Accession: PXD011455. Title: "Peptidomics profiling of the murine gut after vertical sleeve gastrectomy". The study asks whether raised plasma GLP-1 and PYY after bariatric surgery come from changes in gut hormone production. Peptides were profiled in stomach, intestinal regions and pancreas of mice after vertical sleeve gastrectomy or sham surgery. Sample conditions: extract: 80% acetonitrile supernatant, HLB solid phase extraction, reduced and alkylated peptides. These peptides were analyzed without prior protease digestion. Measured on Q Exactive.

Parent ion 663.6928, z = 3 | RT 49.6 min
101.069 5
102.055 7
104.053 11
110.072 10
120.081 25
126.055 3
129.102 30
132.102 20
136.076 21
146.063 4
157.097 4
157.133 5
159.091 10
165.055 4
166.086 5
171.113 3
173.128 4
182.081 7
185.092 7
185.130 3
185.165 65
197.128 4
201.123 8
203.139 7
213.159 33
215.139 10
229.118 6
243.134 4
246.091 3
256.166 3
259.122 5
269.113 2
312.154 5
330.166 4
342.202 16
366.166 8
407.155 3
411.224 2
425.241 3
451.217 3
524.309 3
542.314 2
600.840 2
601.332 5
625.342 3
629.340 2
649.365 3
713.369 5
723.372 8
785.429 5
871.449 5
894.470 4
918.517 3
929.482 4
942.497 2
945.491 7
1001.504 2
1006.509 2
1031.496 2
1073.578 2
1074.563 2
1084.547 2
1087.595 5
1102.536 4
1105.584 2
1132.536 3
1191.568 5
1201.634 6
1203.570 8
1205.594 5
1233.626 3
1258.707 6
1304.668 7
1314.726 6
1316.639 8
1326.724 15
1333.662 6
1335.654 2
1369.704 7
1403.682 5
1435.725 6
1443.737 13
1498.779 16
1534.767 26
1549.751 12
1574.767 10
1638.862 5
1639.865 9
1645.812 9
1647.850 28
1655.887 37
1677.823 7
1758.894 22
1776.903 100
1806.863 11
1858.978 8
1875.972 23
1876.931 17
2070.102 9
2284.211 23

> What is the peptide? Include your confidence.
{"IVEISLTC[Carbamidomethyl]KNRVQNMAL": "99%"}

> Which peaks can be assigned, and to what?
101.069 = imm. Q | 102.055 = imm. E | 104.053 = imm. M | 132.102 = y1 | 173.128 = int IS-CO | 185.130 = y2-H2O | 185.165 = a2 | 197.128 = int LT-H2O | 201.123 = int IS | 203.139 = y2 | 213.159 = b2 | 215.139 = int LT | 229.118 = int VE | 243.134 = int EI | 246.091 = int NM | 312.154 = int EIS-H2O | 330.166 = int EIS | 342.202 = b3 | 524.309 = b5-H2O | 542.314 = b5 | 929.482 = b16++ | 945.491 = y8 | 1073.578 = y9 | 1233.626 = y10 | 1314.726 = b11 | 1316.639 = y11-H2O | 1534.767 = y13 | 1638.862 = b14-NH3 | 1639.865 = b14-NH3 isotope | 1647.850 = y14 | 1655.887 = b14 | 1758.894 = y15-H2O | 1776.903 = y15 | 1858.978 = y16-NH3 | 1875.972 = y16

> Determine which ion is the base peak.
m/z 1776.903 corresponds to y15, i.e. the last 15 residues (EISLTCKNRVQNMAL), charge 1+.

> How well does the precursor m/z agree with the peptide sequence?
A theoretical m/z of 663.6922 puts the error at +0.9 ppm.